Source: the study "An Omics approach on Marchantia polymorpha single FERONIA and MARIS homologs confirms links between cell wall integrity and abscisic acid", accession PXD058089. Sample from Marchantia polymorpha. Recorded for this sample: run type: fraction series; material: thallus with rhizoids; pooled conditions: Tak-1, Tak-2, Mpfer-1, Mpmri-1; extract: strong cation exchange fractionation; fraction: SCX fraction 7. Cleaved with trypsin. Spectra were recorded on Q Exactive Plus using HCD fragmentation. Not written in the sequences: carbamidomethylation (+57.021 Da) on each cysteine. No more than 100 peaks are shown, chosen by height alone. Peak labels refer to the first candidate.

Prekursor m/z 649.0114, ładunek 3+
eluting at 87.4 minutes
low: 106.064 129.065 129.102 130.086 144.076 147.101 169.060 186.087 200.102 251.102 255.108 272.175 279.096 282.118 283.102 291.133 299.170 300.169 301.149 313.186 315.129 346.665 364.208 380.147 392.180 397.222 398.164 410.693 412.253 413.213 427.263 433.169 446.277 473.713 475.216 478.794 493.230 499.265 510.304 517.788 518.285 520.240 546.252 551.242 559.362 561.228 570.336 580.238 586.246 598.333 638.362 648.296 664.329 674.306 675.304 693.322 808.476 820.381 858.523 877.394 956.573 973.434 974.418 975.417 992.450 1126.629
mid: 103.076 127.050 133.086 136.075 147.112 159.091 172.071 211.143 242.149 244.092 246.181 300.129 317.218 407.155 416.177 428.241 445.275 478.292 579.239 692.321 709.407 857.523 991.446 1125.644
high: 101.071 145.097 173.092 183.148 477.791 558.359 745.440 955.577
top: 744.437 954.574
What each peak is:
147.11 → y1
246.18 → y2
317.22 → y3
445.28 → y4
558.36 → y5
744.44 → y6
857.52 → y7
954.57 → y8
477.79 → y8^2
1125.64 → y10
173.09 → b2
301.15 → b3
416.18 → b4
579.24 → b5
692.32 → b6
820.38 → b7
877.39 → b8
991.45 → b9
129.10 → y1-18
130.09 → y1-17
427.26 → y4-18
364.21 → y6-17^2
398.16 → b4-18
561.23 → b5-18
674.31 → b6-18
973.43 → b9-18
974.42 → b9-17
145.10 → a2
551.24 → a5
664.33 → a6
144.08 → internal-GN-28
172.07 → internal-GN
183.15 → internal-PL-28
186.09 → internal-QG
200.10 → internal-AQ
211.14 → internal-PL
242.15 → internal-LQ
244.09 → internal-QD
251.10 → internal-DY-28
272.18 → internal-LW-28
279.10 → internal-DY
299.17 → internal-LQG
300.13 → internal-QGN
300.17 → internal-LW
313.19 → internal-LQA
315.13 → internal-AQD
392.18 → internal-DYL
397.22 → internal-PLW
407.16 → internal-QDY
412.25 → internal-LQAV
413.21 → internal-LQGN
499.27 → internal-WLQA
510.30 → internal-PLWL
520.24 → internal-QDYL
638.36 → internal-PLWLQ
101.07 → immonium Q
136.08 → immonium Y
159.09 → immonium W
446.28 → y4 iso1
478.29 → y8^2 iso1
478.79 → y8^2 iso2
559.36 → y5 iso1
580.24 → b5 iso1
675.30 → b6-18 iso1
693.32 → b6 iso1
745.44 → y6 iso1
858.52 → y7 iso1
955.58 → y8 iso1
956.57 → y8 iso2
975.42 → b9-17 iso1
992.45 → b9 iso1
Best match: TAQDYLQGNPLWLQAVK 99%
Chemical formula: C89H137N23O26
Calculated monoisotopic mass: 1944.0105 Da
Matched intensity: 85%
Bond coverage: 15 of 16
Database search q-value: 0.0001
Source protein: Small ribosomal subunit protein uS9c (AXG93_4012s1340, A0A176VLC2)
Neutral mass: 1944.012 Da
Order taken from the database: T1-A2